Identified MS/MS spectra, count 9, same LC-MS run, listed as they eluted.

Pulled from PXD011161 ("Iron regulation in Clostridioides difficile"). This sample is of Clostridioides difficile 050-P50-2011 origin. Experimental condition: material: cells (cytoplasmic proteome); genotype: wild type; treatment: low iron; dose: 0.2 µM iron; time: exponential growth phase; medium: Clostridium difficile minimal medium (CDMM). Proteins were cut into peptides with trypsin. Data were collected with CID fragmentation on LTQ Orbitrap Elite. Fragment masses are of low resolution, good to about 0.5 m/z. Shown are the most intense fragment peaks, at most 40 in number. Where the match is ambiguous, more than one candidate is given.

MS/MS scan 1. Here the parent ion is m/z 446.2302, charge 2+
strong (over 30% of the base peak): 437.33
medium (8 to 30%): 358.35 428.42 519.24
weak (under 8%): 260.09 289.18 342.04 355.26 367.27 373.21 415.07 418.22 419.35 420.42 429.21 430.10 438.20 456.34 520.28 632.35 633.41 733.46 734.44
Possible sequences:
- TGTLTENR - 99%
Mods: none; Calculated mass: 890.4458 Da; Order taken from the database: T1-G2, N7-R8
What each peak is: 289.18 y_2, 355.26 b_4-18, 358.35 y_6-18(2+), 367.27 y_6(2+), 373.21 b_4, 418.22 y_3, 419.35 y_3 13C, 437.33 p-18(2+), 519.24 y_4, 520.28 y_4 13C, 632.35 y_5, 633.41 y_5 13C, 733.46 y_6, 734.44 y_6 13C

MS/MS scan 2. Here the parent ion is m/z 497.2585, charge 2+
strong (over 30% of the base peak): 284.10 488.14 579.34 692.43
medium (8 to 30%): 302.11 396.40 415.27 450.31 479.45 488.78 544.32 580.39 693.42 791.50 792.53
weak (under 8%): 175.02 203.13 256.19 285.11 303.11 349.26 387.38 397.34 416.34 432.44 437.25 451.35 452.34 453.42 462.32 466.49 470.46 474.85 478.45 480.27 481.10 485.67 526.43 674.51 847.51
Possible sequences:
- DSVLETTTK - 99%
Mods: none; Calculated mass: 992.5026 Da; Order taken from the database: D1-S2
What each peak is: 175.02 a_2, 203.13 b_2, 284.10 b_3-18, 302.11 b_3, 349.26 y_3, 396.40 y_7(2+), 415.27 b_4, 416.34 b_4 13C, 450.31 y_4, 451.35 y_4 13C, 488.14 p-18(2+), 526.43 b_5-18, 544.32 b_5, 579.34 y_5, 580.39 y_5 13C, 674.51 y_6-18, 692.43 y_6, 693.42 y_6 13C, 791.50 y_7, 792.53 y_7 13C, 847.51 b_8

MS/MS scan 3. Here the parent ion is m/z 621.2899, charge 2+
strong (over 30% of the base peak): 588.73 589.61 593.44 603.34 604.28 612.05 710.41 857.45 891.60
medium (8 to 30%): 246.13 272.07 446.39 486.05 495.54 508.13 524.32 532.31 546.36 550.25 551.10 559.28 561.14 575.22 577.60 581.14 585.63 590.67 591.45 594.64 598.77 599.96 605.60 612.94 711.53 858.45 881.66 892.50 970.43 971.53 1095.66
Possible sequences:
- AAEIM(+15.99)GEYDVK - 99%
Mods: oxidation on M5; Calculated mass: 1240.5646 Da; Order taken from the database: G6-E7, Y8-D9
What each peak is: 246.13 y_2, 272.07 b_3, 486.05 y_8(2+), 524.32 y_4, 532.31 b_5, 550.25 y_9(2+), 612.05 p-18(2+), 710.41 y_6, 711.53 y_6 13C, 857.45 y_7, 858.45 y_7 13C, 970.43 y_8, 1095.66 b_10

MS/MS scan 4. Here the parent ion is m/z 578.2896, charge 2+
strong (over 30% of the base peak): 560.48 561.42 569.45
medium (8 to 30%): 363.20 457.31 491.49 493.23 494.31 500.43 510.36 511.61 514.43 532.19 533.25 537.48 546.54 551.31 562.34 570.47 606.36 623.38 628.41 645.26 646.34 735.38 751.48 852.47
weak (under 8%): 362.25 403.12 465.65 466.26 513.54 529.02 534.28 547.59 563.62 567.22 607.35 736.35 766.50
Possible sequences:
- VGM(+15.99)TQIFTDK - 99%
Mods: oxidation on M3; Calculated mass: 1154.5642 Da; Order taken from the database: T8-K10
What each peak is: 363.20 y_3, 493.23 y_4-17, 494.31 y_4-17 13C, 500.43 y_8(2+), 510.36 y_4, 529.02 y_9(2+), 569.45 p-18(2+), 606.36 y_5-17, 623.38 y_5, 628.41 b_6-18, 751.48 y_6, 852.47 y_7

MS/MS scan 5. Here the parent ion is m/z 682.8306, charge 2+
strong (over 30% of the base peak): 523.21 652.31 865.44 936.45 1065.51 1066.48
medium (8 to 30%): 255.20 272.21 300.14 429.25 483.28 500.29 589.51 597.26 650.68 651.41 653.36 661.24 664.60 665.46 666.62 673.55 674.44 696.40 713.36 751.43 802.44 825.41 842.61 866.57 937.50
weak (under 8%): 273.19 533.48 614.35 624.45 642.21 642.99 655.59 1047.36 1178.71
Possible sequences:
- WLEANVEGM(+15.99)TAK - 99%
Mods: oxidation on M9; Calculated mass: 1363.6442 Da; Order taken from the database: G8-K12
What each peak is: 272.21 a_2, 300.14 b_2, 429.25 b_3, 483.28 b_4-17, 500.29 b_4, 523.21 y_5, 533.48 y_10(2+), 597.26 b_5-17, 614.35 b_5, 652.31 y_6, 653.36 y_6 13C, 696.40 b_6-17, 713.36 b_6, 751.43 y_7, 825.41 b_7-17, 865.44 y_8, 866.57 y_8 13C, 936.45 y_9, 937.50 y_9 13C, 1047.36 y_10-18, 1065.51 y_10, 1066.48 y_10 13C, 1178.71 y_11

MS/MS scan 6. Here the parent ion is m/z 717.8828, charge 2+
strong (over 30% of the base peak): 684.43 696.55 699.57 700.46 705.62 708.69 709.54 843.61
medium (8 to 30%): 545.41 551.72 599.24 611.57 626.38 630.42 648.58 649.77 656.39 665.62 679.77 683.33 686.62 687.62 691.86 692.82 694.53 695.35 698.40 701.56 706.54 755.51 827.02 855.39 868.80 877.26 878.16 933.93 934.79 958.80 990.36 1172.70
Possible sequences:
- VYTEVNVEVLNR - 90%
Mods: none; Calculated mass: 1433.7514 Da; Order taken from the database: V1-Y2, T3-V5, N6-V7, E8-R12
What each peak is: 630.42 y_5, 708.69 p-18(2+), 843.61 y_7, 1172.70 y_10

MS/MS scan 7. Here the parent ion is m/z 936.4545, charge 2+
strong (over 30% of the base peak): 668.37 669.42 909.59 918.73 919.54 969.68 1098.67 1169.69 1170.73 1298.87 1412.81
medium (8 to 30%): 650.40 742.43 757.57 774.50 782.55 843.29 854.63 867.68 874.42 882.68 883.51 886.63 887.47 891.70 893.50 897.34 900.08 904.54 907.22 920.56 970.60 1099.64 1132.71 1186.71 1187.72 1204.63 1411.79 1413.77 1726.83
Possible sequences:
- IEAFNQAESTIYQTEK - 90%
Mods: none; Calculated mass: 1870.8949 Da; Order taken from the database: I1-F4, N5-Q6, T10-I11, Y12-K16
What each peak is: 650.40 y_5-18, 668.37 y_5, 669.42 y_5 13C, 757.57 b_7-17, 774.50 b_7, 882.68 y_7, 883.51 y_7 13C, 969.68 y_8, 970.60 y_8 13C, 1098.67 y_9, 1099.64 y_9 13C, 1169.69 y_10, 1170.73 y_10 13C, 1186.71 b_11-18, 1187.72 b_11-17, 1204.63 b_11, 1411.79 y_12

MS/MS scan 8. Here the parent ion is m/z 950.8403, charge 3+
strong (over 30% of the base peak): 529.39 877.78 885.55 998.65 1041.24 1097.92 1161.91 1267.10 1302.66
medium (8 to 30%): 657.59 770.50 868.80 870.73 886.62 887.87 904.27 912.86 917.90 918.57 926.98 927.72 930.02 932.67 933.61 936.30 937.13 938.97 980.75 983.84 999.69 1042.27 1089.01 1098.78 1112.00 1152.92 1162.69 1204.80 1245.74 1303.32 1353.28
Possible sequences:
- LEIITPDKYETYSEAVLDIQPIATK - 90%
Mods: none; Calculated mass: 2849.4950 Da; Order taken from the database: L1-A15, P21-I22, T24-K25
What each peak is: 529.39 y_5, 657.59 y_6, 770.50 y_7, 877.78 b_15(2+), 885.55 y_8, 886.62 y_8 13C, 926.98 b_16(2+), 983.84 b_17(2+), 998.65 y_9, 999.69 y_9 13C, 1041.24 b_18(2+), 1097.92 b_19(2+), 1161.91 b_20(2+), 1267.10 b_22(2+), 1302.66 b_23(2+)

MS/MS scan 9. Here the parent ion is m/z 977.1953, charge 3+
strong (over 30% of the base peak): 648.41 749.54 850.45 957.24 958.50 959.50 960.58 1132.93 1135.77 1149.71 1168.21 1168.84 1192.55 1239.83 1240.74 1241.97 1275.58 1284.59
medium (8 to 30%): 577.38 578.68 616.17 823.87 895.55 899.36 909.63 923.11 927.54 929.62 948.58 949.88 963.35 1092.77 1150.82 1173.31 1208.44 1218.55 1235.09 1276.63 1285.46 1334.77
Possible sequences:
- ISNDVIATIAGLAALEVEGIETTATLTDK - 90%
Mods: none; Calculated mass: 2928.5543 Da; Order taken from the database: I1-I9, A10-L12, A14-E18, I20-E21, T25-L26, D28-K29
What each peak is: 577.38 y_5, 648.41 y_6, 749.54 y_7, 850.45 y_8, 909.63 b_9-18, 927.54 b_9, 1092.77 y_10, 1132.93 b_23-18(2+), 1149.71 y_11, 1150.82 y_11 13C, 1168.21 b_24-18(2+), 1168.84 b_12, 1239.83 b_13, 1240.74 b_13 13C, 1284.59 b_26(2+), 1334.77 b_27(2+)